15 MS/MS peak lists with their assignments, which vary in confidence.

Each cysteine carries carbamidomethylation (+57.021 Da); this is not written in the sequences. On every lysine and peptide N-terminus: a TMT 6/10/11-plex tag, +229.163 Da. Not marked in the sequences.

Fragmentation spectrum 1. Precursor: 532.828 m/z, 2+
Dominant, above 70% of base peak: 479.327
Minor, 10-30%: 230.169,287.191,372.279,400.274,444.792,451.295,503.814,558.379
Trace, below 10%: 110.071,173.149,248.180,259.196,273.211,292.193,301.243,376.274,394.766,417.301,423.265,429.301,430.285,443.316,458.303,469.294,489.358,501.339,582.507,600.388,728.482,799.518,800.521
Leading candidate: no peptide assigned
Observed mass: 1063.641 Da

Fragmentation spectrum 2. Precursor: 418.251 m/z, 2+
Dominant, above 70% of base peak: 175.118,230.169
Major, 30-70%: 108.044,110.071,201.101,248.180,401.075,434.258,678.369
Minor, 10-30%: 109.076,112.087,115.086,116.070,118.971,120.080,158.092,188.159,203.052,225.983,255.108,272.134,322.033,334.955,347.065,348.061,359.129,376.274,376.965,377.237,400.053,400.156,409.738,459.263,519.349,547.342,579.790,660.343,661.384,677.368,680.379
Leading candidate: unknown
Observed mass: 834.487 Da

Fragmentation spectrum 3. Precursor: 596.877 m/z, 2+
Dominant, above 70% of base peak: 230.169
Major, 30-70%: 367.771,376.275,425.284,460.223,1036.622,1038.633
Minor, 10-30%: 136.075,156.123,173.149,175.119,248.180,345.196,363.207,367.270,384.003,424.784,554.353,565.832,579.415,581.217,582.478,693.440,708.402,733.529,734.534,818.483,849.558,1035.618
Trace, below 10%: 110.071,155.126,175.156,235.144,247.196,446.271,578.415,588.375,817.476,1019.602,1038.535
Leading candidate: not identified
Observed mass: 1191.739 Da

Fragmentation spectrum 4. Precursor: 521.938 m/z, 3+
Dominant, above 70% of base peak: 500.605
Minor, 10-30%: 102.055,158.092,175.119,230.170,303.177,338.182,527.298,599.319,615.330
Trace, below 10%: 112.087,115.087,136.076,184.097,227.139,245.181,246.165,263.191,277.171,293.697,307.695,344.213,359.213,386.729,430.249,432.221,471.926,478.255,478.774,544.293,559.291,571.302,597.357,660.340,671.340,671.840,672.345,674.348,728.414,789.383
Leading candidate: EVRM[Oxidation]EELEAGR (likely)
Observed mass: 1562.792 Da
Matched peaks:
- Imm-E, 102.055
- Imm-R-NH3, 112.087
- y1-NH3, 158.092
- y1, 175.119
- whole tag, 230.170
- y3, 303.177
- b3++, 307.695
- b1, 359.213
- y4, 432.221
- precursor-CH4SO+++, 500.605
- y5-H2O, 527.298
- b3-NH3, 597.357
- y6, 674.348

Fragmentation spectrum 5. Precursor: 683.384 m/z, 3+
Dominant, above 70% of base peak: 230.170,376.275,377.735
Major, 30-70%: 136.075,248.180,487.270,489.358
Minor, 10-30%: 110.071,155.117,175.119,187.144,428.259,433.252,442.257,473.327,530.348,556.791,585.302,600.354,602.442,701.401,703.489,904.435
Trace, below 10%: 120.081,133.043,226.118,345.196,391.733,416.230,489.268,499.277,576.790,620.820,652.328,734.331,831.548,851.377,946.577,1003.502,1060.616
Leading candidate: none found
Observed mass: 2047.130 Da

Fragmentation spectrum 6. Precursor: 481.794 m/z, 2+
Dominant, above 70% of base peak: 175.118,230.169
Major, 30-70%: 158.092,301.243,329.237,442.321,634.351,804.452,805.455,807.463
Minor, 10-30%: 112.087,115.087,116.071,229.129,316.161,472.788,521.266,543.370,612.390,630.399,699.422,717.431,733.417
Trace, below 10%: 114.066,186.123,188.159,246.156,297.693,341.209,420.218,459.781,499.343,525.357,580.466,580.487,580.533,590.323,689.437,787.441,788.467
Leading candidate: TVLSSAR (long shot) / VTLSSAR (long shot)
The peaks leave doubt about the order of one residue pair.
Observed mass: 961.573 Da
Matched peaks under the best match:
- Imm-R-NH3, 112.087
- y1-NH3, 158.092
- y1, 175.118
- y2-NH3, 229.129
- whole tag, 230.169
- y2, 246.156
- y3-NH3, 316.161
- y4, 420.218
- precursor-H2O++, 472.788
- b3-H2O, 525.357
- b3, 543.370
- b4-H2O, 612.390
- b4, 630.399
- a5, 689.437
- b5-H2O, 699.422
- b5, 717.431
- b6, 788.467

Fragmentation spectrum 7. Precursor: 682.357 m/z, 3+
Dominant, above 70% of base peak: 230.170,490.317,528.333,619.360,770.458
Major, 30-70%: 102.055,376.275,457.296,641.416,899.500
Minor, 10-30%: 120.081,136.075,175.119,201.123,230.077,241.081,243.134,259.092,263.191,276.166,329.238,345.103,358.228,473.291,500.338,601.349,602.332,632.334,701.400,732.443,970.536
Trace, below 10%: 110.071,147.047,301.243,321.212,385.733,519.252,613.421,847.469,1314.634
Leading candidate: QITELENGGEILNETR (likely)
Observed mass: 2044.049 Da
Matched peaks:
- Imm-E, 102.055
- y1, 175.119
- whole tag, 230.170
- y2, 276.166
- b1, 358.228
- y4, 519.252
- y5, 632.334
- b4, 701.400

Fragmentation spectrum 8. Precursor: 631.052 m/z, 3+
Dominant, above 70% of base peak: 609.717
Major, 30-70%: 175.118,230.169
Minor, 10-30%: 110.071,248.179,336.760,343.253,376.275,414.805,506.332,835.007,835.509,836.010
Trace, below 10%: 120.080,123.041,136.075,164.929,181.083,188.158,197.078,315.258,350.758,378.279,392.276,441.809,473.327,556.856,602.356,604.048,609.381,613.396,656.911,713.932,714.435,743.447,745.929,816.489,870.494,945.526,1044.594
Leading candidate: LKM[Oxidation]VETLSNLLR (very likely)
Protein: DNA ligase 1 (Lig1, P37913); Observed mass: 1890.134 Da; Residues whose order the peaks leave open: T6-L7, S8-N9
Matched peaks:
- y1, 175.118
- whole tag, 230.169
- a1, 315.258
- b1, 343.253
- b2++, 350.758
- y5, 602.356
- precursor-CH4SO+++, 609.717
- b9++, 745.929
- y7, 816.489
- y8, 945.526
- y9, 1044.594

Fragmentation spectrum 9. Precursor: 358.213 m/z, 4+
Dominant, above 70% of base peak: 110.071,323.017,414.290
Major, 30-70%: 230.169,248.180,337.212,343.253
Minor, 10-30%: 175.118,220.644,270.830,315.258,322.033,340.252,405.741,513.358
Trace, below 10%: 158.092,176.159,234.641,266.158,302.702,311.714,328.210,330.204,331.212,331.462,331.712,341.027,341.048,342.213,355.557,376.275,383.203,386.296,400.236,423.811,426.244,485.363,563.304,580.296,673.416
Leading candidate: no reliable match
Observed mass: 1428.823 Da

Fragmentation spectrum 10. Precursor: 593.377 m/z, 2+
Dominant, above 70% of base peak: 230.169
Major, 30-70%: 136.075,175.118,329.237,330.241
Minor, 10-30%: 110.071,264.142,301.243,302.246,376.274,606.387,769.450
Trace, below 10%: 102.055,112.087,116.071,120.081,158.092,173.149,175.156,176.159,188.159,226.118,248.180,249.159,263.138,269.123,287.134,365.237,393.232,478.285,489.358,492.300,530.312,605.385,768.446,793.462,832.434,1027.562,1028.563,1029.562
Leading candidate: no reliable match
Observed mass: 1184.739 Da

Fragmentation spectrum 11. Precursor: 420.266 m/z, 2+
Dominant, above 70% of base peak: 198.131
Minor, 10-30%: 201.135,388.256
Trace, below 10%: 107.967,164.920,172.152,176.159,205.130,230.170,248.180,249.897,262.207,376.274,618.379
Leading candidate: unknown
Observed mass: 838.517 Da

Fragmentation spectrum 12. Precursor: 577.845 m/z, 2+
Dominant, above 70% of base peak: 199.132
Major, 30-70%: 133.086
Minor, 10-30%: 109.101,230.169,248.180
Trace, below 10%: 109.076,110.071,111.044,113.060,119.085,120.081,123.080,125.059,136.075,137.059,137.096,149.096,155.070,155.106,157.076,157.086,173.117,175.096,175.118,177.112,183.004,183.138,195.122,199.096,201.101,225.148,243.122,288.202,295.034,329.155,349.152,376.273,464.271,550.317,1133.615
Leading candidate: none found
Observed mass: 1153.675 Da

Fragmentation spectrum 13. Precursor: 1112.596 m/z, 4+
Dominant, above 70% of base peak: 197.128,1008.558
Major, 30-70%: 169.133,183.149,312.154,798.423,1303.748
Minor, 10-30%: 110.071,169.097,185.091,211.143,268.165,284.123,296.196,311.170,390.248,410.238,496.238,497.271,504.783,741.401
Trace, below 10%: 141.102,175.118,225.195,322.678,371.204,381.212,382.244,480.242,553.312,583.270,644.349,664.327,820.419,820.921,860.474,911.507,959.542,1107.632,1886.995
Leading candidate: no reliable match
Observed mass: 4446.355 Da

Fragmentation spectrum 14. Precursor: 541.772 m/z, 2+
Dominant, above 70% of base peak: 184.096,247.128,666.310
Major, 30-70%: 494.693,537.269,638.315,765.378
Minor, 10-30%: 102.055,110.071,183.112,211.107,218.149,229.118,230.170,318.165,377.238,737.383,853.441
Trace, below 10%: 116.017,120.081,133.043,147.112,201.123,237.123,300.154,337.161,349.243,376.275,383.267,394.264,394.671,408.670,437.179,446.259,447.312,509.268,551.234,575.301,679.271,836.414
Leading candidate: not identified
Observed mass: 1081.529 Da

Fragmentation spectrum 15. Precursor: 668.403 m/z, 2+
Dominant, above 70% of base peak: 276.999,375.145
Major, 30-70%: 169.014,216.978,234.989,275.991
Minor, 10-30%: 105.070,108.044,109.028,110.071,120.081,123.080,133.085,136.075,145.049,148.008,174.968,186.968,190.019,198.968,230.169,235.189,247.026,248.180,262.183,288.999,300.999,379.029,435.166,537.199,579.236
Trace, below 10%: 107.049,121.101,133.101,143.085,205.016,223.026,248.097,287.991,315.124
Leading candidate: no reliable match
Observed mass: 1334.791 Da

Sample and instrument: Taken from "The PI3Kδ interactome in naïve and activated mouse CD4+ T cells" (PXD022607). Source organism: Mus musculus. Affinity purification of biotin-tagged PI3K p110δ from primary mouse CD4+ T cells, compared with control purifications from BirA-only mice, identifies the p110δ interactome. Purifications from unstimulated and TCR-stimulated cells were compared, and the interactome of naïve CD4+ T cells was compared with that of IL-2-expanded T cell blasts. Three independent experiments were TMT10plex-labelled and pooled. The sample: material: CD4+ T cell blasts; extract: streptavidin affinity purification; mixed: p110δ-AviTag vs control pull-down, unstimulated vs TCR-stimulated. The digest was prepared with trypsin. How were the spectra acquired? On Q Exactive Plus, using HCD.